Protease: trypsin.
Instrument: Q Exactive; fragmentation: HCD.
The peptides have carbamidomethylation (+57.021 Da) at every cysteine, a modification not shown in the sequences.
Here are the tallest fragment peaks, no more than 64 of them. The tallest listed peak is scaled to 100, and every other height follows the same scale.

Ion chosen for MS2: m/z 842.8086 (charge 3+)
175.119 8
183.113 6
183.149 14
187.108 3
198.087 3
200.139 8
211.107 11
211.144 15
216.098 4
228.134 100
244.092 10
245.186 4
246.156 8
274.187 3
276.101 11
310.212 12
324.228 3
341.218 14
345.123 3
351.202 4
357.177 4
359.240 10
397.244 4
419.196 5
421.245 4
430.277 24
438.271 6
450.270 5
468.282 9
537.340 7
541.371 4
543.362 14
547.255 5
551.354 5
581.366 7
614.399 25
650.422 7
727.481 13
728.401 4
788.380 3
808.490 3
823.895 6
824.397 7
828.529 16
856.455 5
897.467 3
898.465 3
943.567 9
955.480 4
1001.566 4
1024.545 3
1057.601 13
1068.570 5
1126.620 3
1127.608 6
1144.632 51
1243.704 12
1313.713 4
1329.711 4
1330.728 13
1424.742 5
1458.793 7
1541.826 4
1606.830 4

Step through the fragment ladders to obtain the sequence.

Precursor m/z 842.8086, charge 3+, neutral mass 2525.404 Da.

Beginning at water plus a proton (19.018), read the y ions from the C-terminus:
y1 175.119: +156.101 = R
y2 246.156: +71.037 = A
y3 359.240: +113.084 = L/I
y4 430.277: +71.037 = A
y5 543.362: +113.085 = L/I
y6 614.399: +71.037 = A
y7 727.481: +113.082 = L/I
y8 828.529: +101.048 = T
y10 1057.601: +229.072 = possibly D + N (order not shown)
y11 1144.632: +87.031 = S
y12 1243.704: +99.072 = V
y13 1330.728: +87.024 = S
y14 1458.793: +128.065 = Q
From: last y ion; to: whole peptide (MH+); difference: 1067.62 = residues not identified by this step

For the b series, read from the N-terminus and start from a proton (1.007):
b2 228.134: +227.127 = possibly A + R, or L/I + N, or Q + V (order not shown)
b3 341.218: +113.084 = L/I
b4 438.271: +97.053 = P
b5 551.354: +113.083 = L/I
b6 650.422: +99.068 = V
b8 808.490: +158.068 = possibly A + S, or G + T (order not shown)

The complement of y 1458.793 lies 260.14 from b 808.490: possibly F + L/I, or L/I + M(+15.99), or P + Y (order not shown)

What the steps support is [227.127 Da]LPLV[158.068 Da][260.14 Da]QSVS[229.072 Da]TLALALAR; they leave the rest open. L = Leu or Ile.

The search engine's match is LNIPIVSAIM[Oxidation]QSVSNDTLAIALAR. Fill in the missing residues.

227.127 = LN (calculated 227.127)
158.068 = SA (calculated 158.069)
260.14 = IM[Oxidation] (calculated 260.119)
229.072 = ND (calculated 229.070)
The peptide's calculated mass is 2525.389 Da.

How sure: almost certain
Peak labels: 228.134 = b2, 1144.632 = y11, 614.399 = y6, 430.277 = y4, 828.529 = y8, 211.144 = int. IP, 341.218 = b3, 543.362 = y5, 183.149 = int. IP-CO, 1057.601 = y10, 1330.728 = y13, 727.481 = y7, 310.212 = int. PIV, 1243.704 = y12, 211.107 = b2-NH3, 276.101 = int. M[Oxidation]Q, 359.240 = y3, 468.282 = int. PIVSA, 246.156 = y2, 175.119 = y1, 200.139 = a2, 1458.793 = y14, 650.422 = b6, 581.366 = int. PIVSAI, 1127.608 = y11-NH3, 438.271 = b4, 419.196 = int. SAIM[Oxidation], 551.354 = b5, 216.098 = int. QS, 397.244 = int. PIVS, 1541.826 = y15-CH4SO, 421.245 = b4-NH3, 1313.713 = y13-NH3, 324.228 = int. IPI, 1126.620 = y11-H2O, 187.108 = int. VS, 808.490 = b8, 198.087 = int. QS-H2O